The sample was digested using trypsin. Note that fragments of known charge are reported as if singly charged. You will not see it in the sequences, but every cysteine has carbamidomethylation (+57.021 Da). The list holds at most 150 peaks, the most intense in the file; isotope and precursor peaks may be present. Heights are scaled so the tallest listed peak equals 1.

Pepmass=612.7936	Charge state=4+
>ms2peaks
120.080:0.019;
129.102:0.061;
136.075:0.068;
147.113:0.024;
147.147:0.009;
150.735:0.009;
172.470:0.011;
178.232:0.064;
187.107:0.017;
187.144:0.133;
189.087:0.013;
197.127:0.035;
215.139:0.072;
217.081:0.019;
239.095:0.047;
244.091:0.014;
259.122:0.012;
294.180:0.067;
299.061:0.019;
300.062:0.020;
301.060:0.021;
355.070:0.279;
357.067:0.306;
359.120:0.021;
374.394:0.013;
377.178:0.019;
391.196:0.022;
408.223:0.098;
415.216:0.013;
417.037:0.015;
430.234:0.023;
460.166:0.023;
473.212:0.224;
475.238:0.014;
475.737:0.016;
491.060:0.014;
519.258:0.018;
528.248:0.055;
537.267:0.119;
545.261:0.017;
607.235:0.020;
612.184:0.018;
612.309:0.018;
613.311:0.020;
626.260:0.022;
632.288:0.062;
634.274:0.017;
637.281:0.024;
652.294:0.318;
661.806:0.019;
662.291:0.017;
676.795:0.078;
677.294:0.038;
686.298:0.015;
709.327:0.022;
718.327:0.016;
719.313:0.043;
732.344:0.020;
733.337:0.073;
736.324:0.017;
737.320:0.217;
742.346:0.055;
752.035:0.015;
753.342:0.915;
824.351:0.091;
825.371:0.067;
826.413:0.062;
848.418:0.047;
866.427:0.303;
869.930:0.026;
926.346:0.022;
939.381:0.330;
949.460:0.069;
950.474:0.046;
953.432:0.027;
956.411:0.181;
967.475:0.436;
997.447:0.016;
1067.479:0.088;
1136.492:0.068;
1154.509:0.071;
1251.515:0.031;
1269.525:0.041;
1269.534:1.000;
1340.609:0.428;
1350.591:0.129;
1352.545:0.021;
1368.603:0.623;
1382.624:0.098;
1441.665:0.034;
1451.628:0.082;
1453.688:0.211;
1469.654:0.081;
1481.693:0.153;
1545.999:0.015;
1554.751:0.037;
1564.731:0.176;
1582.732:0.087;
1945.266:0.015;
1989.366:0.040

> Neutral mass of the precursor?
2447.145 Da, where the mass equals 4 times (m/z − 1.00728).

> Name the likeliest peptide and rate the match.
RSNDYTSDKSDVITLTDENFK, probability 0.99

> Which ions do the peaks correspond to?
120.080  immonium F
129.102  y1-18
136.075  immonium Y
147.113  y1
187.144  internal-IT-28
189.087  internal-TS
197.127  internal-IT-18
215.139  internal-IT
217.081  internal-TD
244.091  internal-EN
294.180  y2
359.120  internal-DEN
377.178  y6^2
391.196  y3-17
408.223  y3
415.216  internal-SDVI
460.166  internal-TDEN
473.212  b4
475.238  y8-18^2
475.737  y8-18^2+i
519.258  y4-18
528.248  b14^3
537.267  y4
626.260  b11-18^2
634.274  y5-18
652.294  y5
709.327  a6
719.313  b6-18
732.344  b13-18^2
736.324  y6-17
737.320  b6
753.342  y6
824.351  b7
848.418  b15^2
866.427  y7
939.381  b8
949.460  y8-18
967.475  y8
1067.479  b9
1136.492  b10-18
1154.509  b10
1251.515  b11-18
1269.534  b11
1340.609  a12
1350.591  b12-18
1368.603  b12
1453.688  a13
1481.693  b13
1554.751  a14
1564.731  b14-18
1582.732  b14

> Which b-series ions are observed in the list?
b4, b6, b7, b8, b9, b10, b11, b12, b13, b14 and b15.

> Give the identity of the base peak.
The peak at m/z 1269.534 comes from b11, that is, the first 11 residues (RSNDYTSDKSD), charge 1+.